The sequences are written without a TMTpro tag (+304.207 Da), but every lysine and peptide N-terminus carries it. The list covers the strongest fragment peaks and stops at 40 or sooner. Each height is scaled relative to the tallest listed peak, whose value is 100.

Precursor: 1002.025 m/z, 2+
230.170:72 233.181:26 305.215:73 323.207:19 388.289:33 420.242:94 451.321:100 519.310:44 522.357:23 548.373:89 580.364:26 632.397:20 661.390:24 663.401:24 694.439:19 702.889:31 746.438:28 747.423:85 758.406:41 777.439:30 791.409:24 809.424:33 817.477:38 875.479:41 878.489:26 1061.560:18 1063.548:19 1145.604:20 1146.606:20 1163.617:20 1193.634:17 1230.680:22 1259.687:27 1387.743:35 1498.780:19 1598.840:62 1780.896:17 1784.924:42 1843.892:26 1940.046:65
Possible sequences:
* DVLDQWTNM[Oxidation]EK: 99%
PTMs: oxidation on M9
Calculated monoisotopic mass: 2002.0327 Da
Matched intensity: 39%
Bonds covered: 8 of 10
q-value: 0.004
Source protein: Acyl-coenzyme A synthetase ACSM3, mitochondrial (Acsm3, Q3UNX5)
Protein positions: 57-67
Organism: Mus musculus
Neutral mass: 2002.035 Da
Explained peaks:
451.321: y1
580.364: y2
420.242: b1
519.310: b2
632.397: b3
747.423: b4
875.479: b5
1061.560: b6
663.401: y3-CH4SO
777.439: y4-CH4SO
878.489: y5-CH4SO
305.215: whole tag

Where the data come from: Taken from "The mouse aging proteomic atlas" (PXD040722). The sample was obtained from Mus musculus. The sample: strain: C57BL/6J; genotype: wild type; mixed in run: ages 6, 15, 24 and 30 months. Peptides were produced with trypsin as the protease. Mass spectrometer: Orbitrap Fusion Lumos.